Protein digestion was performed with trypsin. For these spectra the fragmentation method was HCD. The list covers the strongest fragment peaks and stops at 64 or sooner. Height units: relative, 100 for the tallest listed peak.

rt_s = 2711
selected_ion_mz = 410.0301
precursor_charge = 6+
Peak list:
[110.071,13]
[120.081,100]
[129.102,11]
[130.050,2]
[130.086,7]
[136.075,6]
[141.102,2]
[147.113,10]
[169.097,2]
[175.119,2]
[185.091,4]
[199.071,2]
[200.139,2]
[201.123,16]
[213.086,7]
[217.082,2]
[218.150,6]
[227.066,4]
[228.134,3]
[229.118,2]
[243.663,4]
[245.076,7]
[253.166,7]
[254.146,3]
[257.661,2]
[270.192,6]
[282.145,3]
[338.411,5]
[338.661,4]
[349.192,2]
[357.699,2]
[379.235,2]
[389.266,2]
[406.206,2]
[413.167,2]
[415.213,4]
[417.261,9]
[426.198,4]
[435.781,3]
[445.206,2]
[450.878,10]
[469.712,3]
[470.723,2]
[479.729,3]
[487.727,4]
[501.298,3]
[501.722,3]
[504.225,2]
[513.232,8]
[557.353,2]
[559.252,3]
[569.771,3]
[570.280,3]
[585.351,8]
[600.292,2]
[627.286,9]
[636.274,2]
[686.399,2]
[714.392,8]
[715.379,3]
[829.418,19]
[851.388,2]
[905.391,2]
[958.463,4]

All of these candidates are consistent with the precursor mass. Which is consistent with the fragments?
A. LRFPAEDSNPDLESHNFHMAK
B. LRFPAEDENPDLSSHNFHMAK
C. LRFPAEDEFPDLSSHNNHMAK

Answer: C

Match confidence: 99%
Annotation: H immonium at 110.071, F immonium at 120.081, y1-H2O at 129.102, y1-NH3 at 130.086, int PA-CO at 141.102, y1 at 147.113, int PA at 169.097, int PD-CO at 185.091, y2-H2O at 200.139, y2-NH3 at 201.123, int PD at 213.086, int ED-CO at 217.082, y2 at 218.150, int ED-H2O at 227.066, int DL at 229.118, int ED at 245.076, b2-NH3 at 253.166, b4^2 at 257.661, b2 at 270.192, y3 at 349.192, b6^2 at 357.699, a3 at 389.266, b7-H2O^2 at 406.206, int PAED at 413.167, b7^2 at 415.213, b3 at 417.261, y7^2 at 426.198, int FPAE at 445.206, y12^3 at 450.878, y8^2 at 469.712, b8^2 at 479.729, y9-H2O^2 at 504.225, y9^2 at 513.232, a5 at 557.353, y10^2 at 569.771, b5 at 585.351, y5 at 600.292, y11^2 at 627.286, a6 at 686.399, b6 at 714.392, b7 at 829.418, y7 at 851.388, b8 at 958.463